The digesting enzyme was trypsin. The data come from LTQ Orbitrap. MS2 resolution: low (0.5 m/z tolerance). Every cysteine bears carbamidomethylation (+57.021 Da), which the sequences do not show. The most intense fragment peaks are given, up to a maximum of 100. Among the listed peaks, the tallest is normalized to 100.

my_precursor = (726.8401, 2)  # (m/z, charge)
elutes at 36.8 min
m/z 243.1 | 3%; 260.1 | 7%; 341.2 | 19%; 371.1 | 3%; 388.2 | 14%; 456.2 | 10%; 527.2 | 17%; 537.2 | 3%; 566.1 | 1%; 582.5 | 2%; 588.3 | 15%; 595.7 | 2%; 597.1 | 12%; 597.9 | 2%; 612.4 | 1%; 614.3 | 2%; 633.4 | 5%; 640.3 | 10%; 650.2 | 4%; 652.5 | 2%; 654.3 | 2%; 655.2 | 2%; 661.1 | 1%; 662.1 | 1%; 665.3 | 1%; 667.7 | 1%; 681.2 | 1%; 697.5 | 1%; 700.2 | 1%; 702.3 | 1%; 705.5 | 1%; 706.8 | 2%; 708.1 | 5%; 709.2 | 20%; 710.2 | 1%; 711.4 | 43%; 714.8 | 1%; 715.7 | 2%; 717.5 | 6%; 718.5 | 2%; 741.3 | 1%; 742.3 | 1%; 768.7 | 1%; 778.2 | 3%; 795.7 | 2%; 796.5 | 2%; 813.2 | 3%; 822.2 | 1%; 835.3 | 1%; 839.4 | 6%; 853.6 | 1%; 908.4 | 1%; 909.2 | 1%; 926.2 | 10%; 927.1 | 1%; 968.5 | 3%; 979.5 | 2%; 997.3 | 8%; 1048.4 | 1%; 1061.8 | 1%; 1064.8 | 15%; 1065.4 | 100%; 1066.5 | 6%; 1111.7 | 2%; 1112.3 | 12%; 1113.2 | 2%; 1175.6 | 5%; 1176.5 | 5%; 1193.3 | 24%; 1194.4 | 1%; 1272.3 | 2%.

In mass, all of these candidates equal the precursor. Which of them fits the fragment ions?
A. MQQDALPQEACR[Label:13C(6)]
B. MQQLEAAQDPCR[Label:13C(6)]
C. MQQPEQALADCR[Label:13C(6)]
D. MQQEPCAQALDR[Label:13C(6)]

C (MQQPEQALADCR[Label:13C(6)]).

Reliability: secure
Peak identities:
b2-NH3 243.1
b2 260.1
y2 341.2
b3-NH3 371.1
b3 388.2
y3 456.2
y4 527.2
y10-H2O++ 588.3
b5-NH3 597.1
b5 614.3
y5 640.3
y11-H2O++ 652.5
y6 711.4
b7 813.2
y7 839.4
b8 926.2
b8 iso1 927.1
y8 968.5
b9 997.3
y9 1065.4
y9 iso1 1066.5
b10 1112.3
b10 iso1 1113.2
y10-H2O 1175.6
y10-NH3 1176.5
y10 1193.3
y10 iso1 1194.4